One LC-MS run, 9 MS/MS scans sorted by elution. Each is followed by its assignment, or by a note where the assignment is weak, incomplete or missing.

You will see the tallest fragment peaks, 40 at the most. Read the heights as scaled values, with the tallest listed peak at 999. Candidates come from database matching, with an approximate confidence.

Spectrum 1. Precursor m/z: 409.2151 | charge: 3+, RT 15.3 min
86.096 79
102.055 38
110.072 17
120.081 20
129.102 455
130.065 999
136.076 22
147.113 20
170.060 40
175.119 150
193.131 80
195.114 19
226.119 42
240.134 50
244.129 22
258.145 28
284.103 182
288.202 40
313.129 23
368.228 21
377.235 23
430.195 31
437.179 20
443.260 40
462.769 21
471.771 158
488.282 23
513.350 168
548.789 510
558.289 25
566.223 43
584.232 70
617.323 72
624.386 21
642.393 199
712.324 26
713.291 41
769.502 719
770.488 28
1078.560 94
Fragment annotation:
175.12: y1 +R
288.20: y2 +L
193.13: y3^2+ +P
513.35: y4 +K
642.39: y5 +E
770.49: y6 +K
443.26: y7^2+ +D
471.77: y8^2+ +G
284.10: b2 +WN(-17.03)
713.29: b6
368.23: y3-NH3
624.39: y5-H2O
377.24: y6-NH3^2+
462.77: y8-H2O^2+
313.13: a3
430.20: int(GDKE)
86.10: L/I immonium
102.06: E immonium
Sequence: WN(-17.03)GDKEKPLR, 75%

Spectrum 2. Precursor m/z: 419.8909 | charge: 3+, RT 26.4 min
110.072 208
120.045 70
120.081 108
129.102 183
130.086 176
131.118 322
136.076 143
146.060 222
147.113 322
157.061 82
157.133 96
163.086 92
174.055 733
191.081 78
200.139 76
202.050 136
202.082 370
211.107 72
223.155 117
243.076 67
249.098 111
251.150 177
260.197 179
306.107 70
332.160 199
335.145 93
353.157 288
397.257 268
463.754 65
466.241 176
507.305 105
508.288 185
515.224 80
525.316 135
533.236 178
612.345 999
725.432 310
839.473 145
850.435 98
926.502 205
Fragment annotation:
147.11: y1 +K
260.20: y2 +I
397.26: y3 +H
525.32: y4 +Q
612.35: y5 +S
725.43: y6 +L
839.47: y7 +N
926.50: y8 +S
463.75: y8^2+
332.16: b2 +LW(+31.99)
533.24: b4 +SN
129.10: y1-H2O
130.09: y1-NH3
507.31: y4-H2O
508.29: y4-NH3
515.22: b4-H2O
202.08: int(SN)
223.16: int(HI-CO)
251.15: int(HI)
306.11: int(W(+31.99)S)
335.15: int(SQH-H2O)
353.16: int(SQH)
466.24: int(LSQH)
110.07: H immonium
Sequence: LW(+31.99)SNLSQHIK, 90%
Calculated monoisotopic mass: 1256.6513 Da
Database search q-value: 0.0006
Taxon: Sordaria macrospora
Residues whose order the peaks leave open: L1-W2

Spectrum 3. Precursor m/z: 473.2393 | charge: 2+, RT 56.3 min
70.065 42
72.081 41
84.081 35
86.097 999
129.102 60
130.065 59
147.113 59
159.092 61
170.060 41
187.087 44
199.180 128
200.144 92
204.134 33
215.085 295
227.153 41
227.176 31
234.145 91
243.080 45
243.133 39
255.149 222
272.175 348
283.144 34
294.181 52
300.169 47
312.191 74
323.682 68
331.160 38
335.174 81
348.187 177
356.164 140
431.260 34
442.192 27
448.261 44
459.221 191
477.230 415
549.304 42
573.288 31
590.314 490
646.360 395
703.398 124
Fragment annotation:
147.11: y1 +K
234.15: y2 +S
348.19: y3 +N
477.23: y4 +E
590.31: y5 +L
703.40: y6 +L
243.08: b2 +C(+39.99)V
356.16: b3 +L
129.10: y1-H2O
331.16: y3-NH3
459.22: y4-H2O
573.29: y5-NH3
215.09: a2
199.18: int(LL-CO)
227.18: int(LL)
243.13: int(LE)
72.08: V immonium
84.08: K-NH3 immonium
86.10: L/I immonium
Sequence: C(+39.99)VLLENSK, 75%

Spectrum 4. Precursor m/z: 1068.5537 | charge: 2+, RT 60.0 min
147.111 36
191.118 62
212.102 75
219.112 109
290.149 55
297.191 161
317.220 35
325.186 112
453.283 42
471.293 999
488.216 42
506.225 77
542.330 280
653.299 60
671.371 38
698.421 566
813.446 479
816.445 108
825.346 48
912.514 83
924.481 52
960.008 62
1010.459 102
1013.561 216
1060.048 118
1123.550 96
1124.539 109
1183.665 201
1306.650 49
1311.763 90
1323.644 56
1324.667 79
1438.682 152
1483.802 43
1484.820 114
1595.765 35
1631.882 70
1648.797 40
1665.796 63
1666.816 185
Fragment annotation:
147.11: y1 +K
317.22: y3 +GI
471.29: y5 +PG
542.33: y6 +A
698.42: y8 +GV
813.45: y9 +N(+0.98)
912.51: y10 +V
1013.56: y11 +T
1183.67: y13 +GI
1311.76: y14 +K
1483.80: y16 +GD
219.11: b2 +AF
290.15: b3 +A
506.23: b5 +TD
653.30: b6 +F
825.35: b8 +GD
1010.46: b10 +KG
1123.55: b11 +I
1323.64: b13 +TV
1438.68: b14 +N(+0.98)
1665.80: b17 +GVA
488.22: b5-H2O
1648.80: b17-NH3
191.12: a2
1060.05: prec-NH3^2+
212.10: int(PGG)
325.19: int(GVAP)
Sequence: AFATDFGDKGITVN(+0.98)GVAPGGIK, 99%
Calculated monoisotopic mass: 2135.0899 Da
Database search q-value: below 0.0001
Residues whose order the peaks leave open: A1-F2, T4-D5, G7-D8, G15-V16, P18-G19, G20-I21

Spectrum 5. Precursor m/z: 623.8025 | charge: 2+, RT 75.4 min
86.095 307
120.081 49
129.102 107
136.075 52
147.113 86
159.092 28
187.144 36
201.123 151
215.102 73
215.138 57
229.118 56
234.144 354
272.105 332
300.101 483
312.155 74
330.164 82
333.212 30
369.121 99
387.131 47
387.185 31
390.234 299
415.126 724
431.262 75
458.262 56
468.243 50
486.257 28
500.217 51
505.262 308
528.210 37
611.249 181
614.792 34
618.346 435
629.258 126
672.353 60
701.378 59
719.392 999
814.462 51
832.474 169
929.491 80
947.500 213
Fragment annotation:
147.11: y1 +K
234.14: y2 +S
333.21: y3 +V
390.23: y4 +G
505.26: y5 +D
618.35: y6 +L
719.39: y7 +T
832.47: y8 +L
947.50: y9 +D
300.10: b3 +C(+39.99)GV
415.13: b4 +D
528.21: b5 +L
629.26: b6 +T
129.10: y1-H2O
701.38: y7-H2O
814.46: y8-H2O
929.49: y9-H2O
611.25: b6-H2O
272.11: a3
387.13: a4
500.22: a5
614.79: prec-H2O^2+
187.14: int(LT-CO)
201.12: int(DL-CO)
215.10: int(VD)
215.14: int(LT)
229.12: int(DL)
312.16: int(DLT-H2O)
330.16: int(DLT)
387.19: int(TLDG)
86.10: L/I immonium
Sequence: C(+39.99)GVDLTLDGVSK, 70%

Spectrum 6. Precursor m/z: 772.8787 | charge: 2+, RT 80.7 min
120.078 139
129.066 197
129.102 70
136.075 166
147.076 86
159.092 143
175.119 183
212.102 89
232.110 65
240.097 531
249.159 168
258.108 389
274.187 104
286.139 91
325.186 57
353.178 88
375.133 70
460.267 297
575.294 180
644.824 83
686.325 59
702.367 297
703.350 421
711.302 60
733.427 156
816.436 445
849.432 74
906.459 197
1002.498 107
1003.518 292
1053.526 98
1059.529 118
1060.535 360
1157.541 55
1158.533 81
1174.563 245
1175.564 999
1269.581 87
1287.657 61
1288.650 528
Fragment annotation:
175.12: y1 +R
274.19: y2 +V
460.27: y3 +W
575.29: y4 +D
703.35: y5 +Q
816.44: y6 +L
1059.53: y8 +GW
1174.56: y9 +N(+0.98)
1287.66: y10 +L
258.11: b2 +EQ
686.33: y5-NH3
1157.54: y9-NH3
240.10: b2-H2O
353.18: b3-H2O
711.30: b6-H2O
286.14: int(LN(+0.98)G)
159.09: W immonium
Sequence: EQLN(+0.98)GWLQDWVR, 85%
Calculated monoisotopic mass: 1543.7419 Da
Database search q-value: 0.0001
Taxon: Sordaria macrospora
Residues whose order the peaks leave open: E1-Q2, G5-W6

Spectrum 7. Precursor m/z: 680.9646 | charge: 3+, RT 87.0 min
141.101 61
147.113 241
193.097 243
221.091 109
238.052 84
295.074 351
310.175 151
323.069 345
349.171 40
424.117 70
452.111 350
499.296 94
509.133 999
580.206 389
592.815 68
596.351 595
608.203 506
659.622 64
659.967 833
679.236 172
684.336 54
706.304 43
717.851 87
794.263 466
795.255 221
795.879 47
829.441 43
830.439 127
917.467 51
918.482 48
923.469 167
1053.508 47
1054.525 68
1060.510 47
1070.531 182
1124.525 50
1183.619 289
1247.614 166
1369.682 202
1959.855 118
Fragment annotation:
147.11: y1 +K
310.18: y2 +Y
684.34: y5 +PYN
1247.61: y9
323.07: b3 +NC(+47.98)G
452.11: b4 +E
509.13: b5 +G
608.20: b6 +V
679.24: b7 +A
794.26: b8 +D
923.47: y7-CH4SO
238.05: a2
295.07: a3
424.12: a4
580.21: a6
Sequence: NC(+47.98)GEGVADIFM(+15.99)RPYNYK, 85%
Calculated monoisotopic mass: 2039.8717 Da
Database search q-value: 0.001
Taxon: Sordaria macrospora
Residues whose order the peaks leave open: N1-G3, I9-R12, P13-N15

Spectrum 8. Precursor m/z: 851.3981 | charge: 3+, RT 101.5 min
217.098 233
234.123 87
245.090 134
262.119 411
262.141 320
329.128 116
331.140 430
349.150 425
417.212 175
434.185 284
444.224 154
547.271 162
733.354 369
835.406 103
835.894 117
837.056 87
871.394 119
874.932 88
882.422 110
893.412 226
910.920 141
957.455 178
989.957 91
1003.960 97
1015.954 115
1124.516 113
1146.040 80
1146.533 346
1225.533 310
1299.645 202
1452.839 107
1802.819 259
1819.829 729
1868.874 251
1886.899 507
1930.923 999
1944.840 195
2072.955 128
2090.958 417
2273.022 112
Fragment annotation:
262.14: y2 +DK
434.19: y4 +GD
547.27: y5 +L
733.35: y6 +W
1930.92: y17
2090.96: y18 +C(+57.02)
1146.04: y20^2+ +SL
262.12: b2 +FN
349.15: b3 +S
1819.83: b16
957.46: y17-NH3^2+
2072.96: y18-H2O
245.09: b2-NH3
331.14: b3-H2O
444.22: b4-H2O
1802.82: b16-NH3
2273.02: b20-H2O
234.12: a2
329.13: int(C(+57.02)PA)
Sequence: FNSLC(+57.02)PAPLNTPLLQDWLGDDK with a calcium ion in place of two protons (+37.947 Da); the site is not settled, 40%

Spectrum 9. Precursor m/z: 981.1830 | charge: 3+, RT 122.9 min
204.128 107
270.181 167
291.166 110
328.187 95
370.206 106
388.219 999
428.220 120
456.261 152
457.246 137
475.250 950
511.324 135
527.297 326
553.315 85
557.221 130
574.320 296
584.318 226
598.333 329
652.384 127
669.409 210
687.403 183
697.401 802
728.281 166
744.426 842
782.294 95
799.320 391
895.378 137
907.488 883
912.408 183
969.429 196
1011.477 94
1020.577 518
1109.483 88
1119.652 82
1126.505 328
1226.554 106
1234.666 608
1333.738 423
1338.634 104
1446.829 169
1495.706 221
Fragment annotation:
291.17: y3 +SGK
388.22: y4 +P
475.25: y5 +S
574.32: y6 +V
687.40: y7 +L
744.43: y8 +G
907.49: y9 +Y
1020.58: y10 +L
1234.67: y12 +DV
1333.74: y13 +V
1446.83: y14 +L
270.18: b3 +AVV
456.26: b4 +W
527.30: b5 +A
584.32: b6 +G
697.40: b7 +L
1495.71: b15
370.21: y4-H2O
669.41: a7
328.19: int(LVD)
557.22: int(PSQEN(+0.98))
Sequence: AVVWAGLPSQEN(+0.98)GNALVDVLYGLVSPSGK, 75%; else AVVWAGLPSQENGN(+0.98)ALVDVLYGLVSPSGK, 10%
Taxon: Sordaria macrospora

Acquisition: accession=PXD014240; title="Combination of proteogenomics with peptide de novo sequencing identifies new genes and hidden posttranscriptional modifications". The sample under study is from Sordaria macrospora. Sample details: strain: R19027 (wild type); genotype: wild type; genome: PRJNA391581; material: mycelium; time: 7 days; medium: BMM liquid medium; method: trypsin digestion, pH 8. Enzymatic digestion was performed using trypsin.